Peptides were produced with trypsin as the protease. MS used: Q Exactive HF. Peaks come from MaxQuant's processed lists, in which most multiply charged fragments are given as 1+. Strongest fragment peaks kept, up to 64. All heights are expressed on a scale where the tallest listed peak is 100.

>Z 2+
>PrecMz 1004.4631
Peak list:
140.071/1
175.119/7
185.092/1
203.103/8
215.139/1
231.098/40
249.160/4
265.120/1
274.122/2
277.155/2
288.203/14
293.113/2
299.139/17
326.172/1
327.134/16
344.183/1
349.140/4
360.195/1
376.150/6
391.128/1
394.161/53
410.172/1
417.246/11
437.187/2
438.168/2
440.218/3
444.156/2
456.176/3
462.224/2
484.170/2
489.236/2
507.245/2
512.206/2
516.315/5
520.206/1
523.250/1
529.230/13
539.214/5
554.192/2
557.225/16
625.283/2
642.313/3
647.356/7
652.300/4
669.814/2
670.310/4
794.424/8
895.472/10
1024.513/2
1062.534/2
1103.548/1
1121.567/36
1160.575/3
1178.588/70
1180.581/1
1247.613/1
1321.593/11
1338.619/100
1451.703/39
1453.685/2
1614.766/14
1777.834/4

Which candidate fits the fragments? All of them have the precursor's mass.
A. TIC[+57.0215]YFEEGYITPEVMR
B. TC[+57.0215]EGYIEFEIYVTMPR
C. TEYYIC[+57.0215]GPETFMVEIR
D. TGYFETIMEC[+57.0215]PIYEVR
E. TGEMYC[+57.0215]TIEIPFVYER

Which one? C, TEYYIC[+57.0215]GPETFMVEIR.

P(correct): 0.99
Peak assignments:
175.119  y1
203.103  a2
231.098  b2
249.160  int(YI-CO)
265.120  int(EY-CO)
274.122  int(IC[+57.0215])
277.155  int(YI)
288.203  y2
293.113  int(EY)
299.139  int(YY-CO)
327.134  int(YY)
376.150  b3-H2O
394.161  b3
417.246  y3
437.187  int(YIC[+57.0215])
438.168  int(EYY-H2O)
440.218  int(YYI)
444.156  int(C[+57.0215]GPE)
456.176  int(EYY)
516.315  y4
529.230  a4
539.214  b4-H2O
557.225  b4
642.313  a5
647.356  y5
652.300  b5-H2O
669.814  y11 2+
670.310  b5
794.424  y6
895.472  y7
1024.513  y8
1103.548  y9-H2O
1121.567  y9
1160.575  y10-H2O
1178.588  y10
1321.593  y11-NH3
1338.619  y11
1451.703  y12
1614.766  y13
1777.834  y14